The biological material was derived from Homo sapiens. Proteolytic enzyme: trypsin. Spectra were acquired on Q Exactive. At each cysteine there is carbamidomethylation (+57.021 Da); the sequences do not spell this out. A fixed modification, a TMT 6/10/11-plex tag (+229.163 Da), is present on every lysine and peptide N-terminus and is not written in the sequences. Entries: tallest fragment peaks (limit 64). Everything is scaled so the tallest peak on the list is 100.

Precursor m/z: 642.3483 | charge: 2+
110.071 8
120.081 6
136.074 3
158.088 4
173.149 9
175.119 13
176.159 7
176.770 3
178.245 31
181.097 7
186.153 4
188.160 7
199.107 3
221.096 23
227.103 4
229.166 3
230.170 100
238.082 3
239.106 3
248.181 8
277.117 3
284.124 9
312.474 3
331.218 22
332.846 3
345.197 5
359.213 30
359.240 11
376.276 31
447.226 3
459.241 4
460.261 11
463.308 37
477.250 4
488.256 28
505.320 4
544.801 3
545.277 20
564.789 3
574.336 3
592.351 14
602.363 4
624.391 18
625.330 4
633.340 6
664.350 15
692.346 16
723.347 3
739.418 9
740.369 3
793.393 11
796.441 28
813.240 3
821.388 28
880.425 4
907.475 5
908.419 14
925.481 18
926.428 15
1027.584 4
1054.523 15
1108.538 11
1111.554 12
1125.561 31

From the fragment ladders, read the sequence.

For precursor m/z 642.3483 and charge 2+: neutral mass 1282.682 Da.

y series | from C-terminus | start H2O + H+ (19.018):
y1 376.276: +357.258 = K(+229.16)
y2 463.308: +87.032 = S
y3 592.351: +129.043 = E
y4 739.418: +147.067 = F
y5 796.441: +57.023 = G
y6 925.481: +129.040 = E
Spacing between the final y ion and MH+: 358.21 = E with the terminal +229.16

b ladder, read from the N-terminal end, beginning with a proton (1.007):
b1 359.213: +358.206 = E with the terminal +229.16
b2 488.256: +129.043 = E
b3 545.277: +57.021 = G
b4 692.346: +147.069 = F
b5 821.388: +129.042 = E
b6 908.419: +87.031 = S
Step from the final b ion to the whole peptide (MH+ - H2O): 357.26 = K(+229.16)

Peptide: EEGFESK | calculated mass: 1282.681 Da.

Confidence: 99%
Matched peaks: 376.28 (y(1)) | 463.31 (y(2)) | 592.35 (y(3)) | 739.42 (y(4)) | 796.44 (y(5)) | 925.48 (y(6)) | 359.21 (b(1)) | 488.26 (b(2)) | 545.28 (b(3)) | 692.35 (b(4)) | 821.39 (b(5)) | 908.42 (b(6)) | 574.34 (y(3)-H2O) | 907.48 (y(6)-H2O) | 331.22 (a(1)) | 460.26 (a(2)) | 664.35 (a(4)) | 793.39 (a(5)) | 880.43 (a(6)) | 633.34 (prec-H2O++) | 277.12 (int. FE) | 120.08 (imm. F) | 230.17 (intact tag)